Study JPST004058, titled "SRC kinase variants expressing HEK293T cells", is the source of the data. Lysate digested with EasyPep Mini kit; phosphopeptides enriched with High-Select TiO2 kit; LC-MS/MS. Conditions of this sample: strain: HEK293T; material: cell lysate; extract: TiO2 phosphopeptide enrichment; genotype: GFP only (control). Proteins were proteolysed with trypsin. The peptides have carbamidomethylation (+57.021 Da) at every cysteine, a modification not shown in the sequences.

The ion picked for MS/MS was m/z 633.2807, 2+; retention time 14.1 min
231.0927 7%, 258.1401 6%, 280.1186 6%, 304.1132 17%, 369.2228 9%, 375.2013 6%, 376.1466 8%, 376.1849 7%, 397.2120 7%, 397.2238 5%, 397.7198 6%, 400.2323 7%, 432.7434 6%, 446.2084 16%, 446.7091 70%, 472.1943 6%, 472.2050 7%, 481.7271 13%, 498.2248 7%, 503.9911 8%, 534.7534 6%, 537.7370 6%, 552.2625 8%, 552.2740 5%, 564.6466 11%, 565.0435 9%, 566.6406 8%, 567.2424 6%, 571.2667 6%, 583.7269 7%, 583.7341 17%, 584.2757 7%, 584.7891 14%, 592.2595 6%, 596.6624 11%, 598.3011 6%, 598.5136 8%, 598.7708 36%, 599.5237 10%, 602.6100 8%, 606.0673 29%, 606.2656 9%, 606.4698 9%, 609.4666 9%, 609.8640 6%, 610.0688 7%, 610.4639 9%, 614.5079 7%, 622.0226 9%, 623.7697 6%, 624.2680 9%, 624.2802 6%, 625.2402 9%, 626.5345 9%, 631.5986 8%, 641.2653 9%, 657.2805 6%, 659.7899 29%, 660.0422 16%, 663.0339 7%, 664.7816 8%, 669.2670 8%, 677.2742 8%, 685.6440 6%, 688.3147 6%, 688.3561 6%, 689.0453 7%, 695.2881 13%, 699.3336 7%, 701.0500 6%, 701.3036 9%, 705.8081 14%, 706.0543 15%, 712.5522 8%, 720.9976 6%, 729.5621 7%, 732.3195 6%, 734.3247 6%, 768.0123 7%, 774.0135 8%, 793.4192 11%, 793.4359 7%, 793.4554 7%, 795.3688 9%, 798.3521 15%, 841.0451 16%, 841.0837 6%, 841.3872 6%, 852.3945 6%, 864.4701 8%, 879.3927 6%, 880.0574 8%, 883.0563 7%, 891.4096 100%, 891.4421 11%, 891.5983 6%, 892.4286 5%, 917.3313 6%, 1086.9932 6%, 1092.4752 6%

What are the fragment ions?
891.41 (y(7)) | 304.11 (b(3)) | 446.21 (y(7)²⁺) | 695.29 (y(5)) | 481.73 (y(8)²⁺) | 677.27 (y(5)-H2O) | 864.47 (y(8)-H3PO4) | 793.44 (y(7)-H3PO4) | 699.33 (b(7)) | 400.23 (y(3)) | 397.21 (EAPV internal) | 472.21 (b(5)) | 432.74 (y(8)-H3PO4²⁺) | 537.74 (y(9)-NH3²⁺) | 624.28 (p-H2O²⁺) | 397.22 (y(7)-H3PO4²⁺)

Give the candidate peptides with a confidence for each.
#1 SSEAPVQS(ph)PQR | 0.99

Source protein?
Ankyrin repeat domain-containing protein 27 (ANKRD27, Q96NW4), residues 627 to 637.

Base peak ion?
m/z 891.4096, ion y(7), the last 7 residues (PVQSPQR), charge 1+.

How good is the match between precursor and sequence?
Error in ppm: +1.5 (calculated m/z 633.2797).

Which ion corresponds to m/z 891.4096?
Peak m/z 891.4096 -> y(7): the last 7 residues (PVQSPQR), charge 1+.